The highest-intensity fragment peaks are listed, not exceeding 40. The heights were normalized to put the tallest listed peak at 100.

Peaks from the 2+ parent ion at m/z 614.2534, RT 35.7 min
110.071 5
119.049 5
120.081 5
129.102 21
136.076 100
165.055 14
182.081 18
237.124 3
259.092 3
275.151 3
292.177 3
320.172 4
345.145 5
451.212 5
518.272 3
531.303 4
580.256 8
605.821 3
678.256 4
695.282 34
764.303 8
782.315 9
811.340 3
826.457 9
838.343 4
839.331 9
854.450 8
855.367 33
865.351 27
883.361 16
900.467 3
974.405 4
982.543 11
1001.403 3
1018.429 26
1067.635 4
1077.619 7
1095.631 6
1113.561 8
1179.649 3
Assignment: RYMEDSTYY 0.99
Modified residues: none
Chemical formula: C54H74N12O19S
Precursor error: +0.7 ppm
Explained intensity: 61%
Bond coverage: 7 of 8
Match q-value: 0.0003
Order not fixed by the main ion series: R1-Y2
Interpreted peaks:
y_1 182.081
y_2 345.145
b_2 320.172
b_3 451.212
b_4 580.256
b_5 695.282
b_6 782.315
b_7 883.361
b_5-17 678.256
b_6-18 764.303
b_7-18 865.351
a_2 292.177
a_7 855.367
Y immonium 136.076

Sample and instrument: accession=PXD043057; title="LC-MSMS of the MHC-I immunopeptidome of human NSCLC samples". Sample origin: Homo sapiens. Sample details: material: lung tumor tissue; clinical group: non-small cell lung carcinoma; extract: MHC class I immunoprecipitation (W6/32), eluted peptides. Take into account that no protease digestion was applied to these peptides. Instrument | orbitrap.